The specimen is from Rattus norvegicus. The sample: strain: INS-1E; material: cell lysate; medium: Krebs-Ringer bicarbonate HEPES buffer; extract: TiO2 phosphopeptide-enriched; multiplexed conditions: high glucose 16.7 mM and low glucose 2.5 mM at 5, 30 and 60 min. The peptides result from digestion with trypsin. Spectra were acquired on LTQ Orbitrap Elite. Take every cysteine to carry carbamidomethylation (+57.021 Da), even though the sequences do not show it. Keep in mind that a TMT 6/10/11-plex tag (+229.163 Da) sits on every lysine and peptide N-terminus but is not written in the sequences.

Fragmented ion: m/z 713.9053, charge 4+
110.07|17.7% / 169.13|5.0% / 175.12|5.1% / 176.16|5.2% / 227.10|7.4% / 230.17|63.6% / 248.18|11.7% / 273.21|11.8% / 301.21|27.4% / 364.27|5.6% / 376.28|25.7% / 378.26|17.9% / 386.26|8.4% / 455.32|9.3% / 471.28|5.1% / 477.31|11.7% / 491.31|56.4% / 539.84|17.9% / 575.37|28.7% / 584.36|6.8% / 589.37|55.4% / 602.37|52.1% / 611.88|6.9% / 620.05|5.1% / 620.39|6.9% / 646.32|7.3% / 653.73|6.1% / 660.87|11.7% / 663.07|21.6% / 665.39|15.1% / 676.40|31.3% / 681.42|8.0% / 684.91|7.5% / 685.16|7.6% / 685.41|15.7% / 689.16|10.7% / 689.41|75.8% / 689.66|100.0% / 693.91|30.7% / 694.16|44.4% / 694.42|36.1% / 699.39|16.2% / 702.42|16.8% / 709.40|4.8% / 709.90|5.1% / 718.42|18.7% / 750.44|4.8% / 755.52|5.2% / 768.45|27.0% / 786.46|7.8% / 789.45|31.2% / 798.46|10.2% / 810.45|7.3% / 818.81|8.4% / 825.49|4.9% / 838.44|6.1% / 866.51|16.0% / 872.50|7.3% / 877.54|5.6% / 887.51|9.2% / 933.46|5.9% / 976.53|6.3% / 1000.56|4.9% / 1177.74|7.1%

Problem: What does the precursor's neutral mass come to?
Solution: 2851.592 Da. Working: subtract the proton mass 1.00728 from the m/z, then multiply by 4.

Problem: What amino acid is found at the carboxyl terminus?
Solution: Lysine, K.

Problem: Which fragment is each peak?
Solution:
227.10  int PE
230.17  cleaved tag
273.21  a1
301.21  b1
376.28  y1
378.26  b3++
455.32  int PK
491.31  b5++
539.84  b6++
584.36  y3-H2O
589.37  b7++
602.37  y3
620.05  b11+++
620.39  b11+++ iso1
663.07  b12+++
676.40  y8-H3PO4++
689.41  parent-H3PO4++++
689.66  parent-H3PO4++++ iso1
702.42  b9++
709.40  parent-H2O++++
755.52  b3
768.45  y5-H3PO4
789.45  y10-H3PO4++
810.45  int PEPKE
838.44  y10++
877.54  int PKPEPV
887.51  y12-H3PO4++
1000.56  y14-H3PO4++
1177.74  b7

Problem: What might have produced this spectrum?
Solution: APKPEPVPEPKEPS[Phospho]PEK (99%)

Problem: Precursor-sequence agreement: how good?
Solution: Theoretical m/z = 713.9050, thus error = +0.5 ppm.

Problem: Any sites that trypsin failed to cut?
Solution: Count: 1. Location: after K11.

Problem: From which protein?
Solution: Serine and arginine repetitive matrix 1 (Srrm1, F7FND9), residues 247 to 263; it is shared, with other genes numbering 1.